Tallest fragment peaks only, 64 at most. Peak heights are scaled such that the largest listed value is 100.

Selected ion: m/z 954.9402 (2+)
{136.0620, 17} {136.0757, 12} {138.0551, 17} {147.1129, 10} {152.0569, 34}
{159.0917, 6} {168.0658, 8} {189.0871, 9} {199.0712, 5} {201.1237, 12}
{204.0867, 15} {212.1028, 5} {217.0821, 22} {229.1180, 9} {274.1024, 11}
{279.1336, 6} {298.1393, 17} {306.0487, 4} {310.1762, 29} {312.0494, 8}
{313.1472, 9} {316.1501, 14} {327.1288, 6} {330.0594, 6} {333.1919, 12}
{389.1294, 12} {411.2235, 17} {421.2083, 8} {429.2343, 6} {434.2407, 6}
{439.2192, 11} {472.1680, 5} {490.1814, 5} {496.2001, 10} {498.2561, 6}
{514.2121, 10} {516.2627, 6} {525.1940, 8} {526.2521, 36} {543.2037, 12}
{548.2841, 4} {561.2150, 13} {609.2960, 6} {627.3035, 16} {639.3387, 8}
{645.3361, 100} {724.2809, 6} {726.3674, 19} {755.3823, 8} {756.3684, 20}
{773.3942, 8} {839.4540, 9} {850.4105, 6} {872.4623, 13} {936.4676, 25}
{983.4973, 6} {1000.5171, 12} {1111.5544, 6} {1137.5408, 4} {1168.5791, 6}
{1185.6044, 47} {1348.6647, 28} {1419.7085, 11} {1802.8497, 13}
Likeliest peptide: SEGDTAYGQQVQPNTWK
Reliability: very strong
Mods: none
Molecular formula: C82H121N23O30
Calculated mass: 1907.8650 Da
Error: +0.5 ppm
Backbone bonds with an ion: 14 of 16
Source protein: Lipoma-preferred partner homolog (Lpp, Q8BFW7)
Position in protein: 312-328
Species: Mus musculus
Measured neutral mass: 1907.866 Da
Assigned peaks: Imm-Y (136.0757), y1 (147.1129), Imm-W (159.0917), a2 (189.0871), b2-H2O (199.0712), int PN (212.1028), b2 (217.0821), b3 (274.1024), y2 (333.1919), b4 (389.1294), y3 (434.2407), b5-H2O (472.1680), b5 (490.1814), b6-H2O (543.2037), y4 (548.2841), b6 (561.2150), y5 (645.3361), b7 (724.2809), y6-H2O (755.3823), y6-NH3 (756.3684), y6 (773.3942), y7 (872.4623), y8-NH3 (983.4973), y8 (1000.5171), y9-NH3 (1111.5544), y10-NH3 (1168.5791), y10 (1185.6044), y11 (1348.6647), y12 (1419.7085)

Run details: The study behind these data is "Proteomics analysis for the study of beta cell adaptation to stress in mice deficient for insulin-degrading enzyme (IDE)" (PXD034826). The sample was obtained from Mus musculus. Sample conditions: strain: NOD; material: pancreatic islets. The proteins were cleaved with trypsin. The mass spectrometer used for acquisition was timsTOF. Processing: isotope clusters collapsed and converted to charge 1; other peaks left as measured.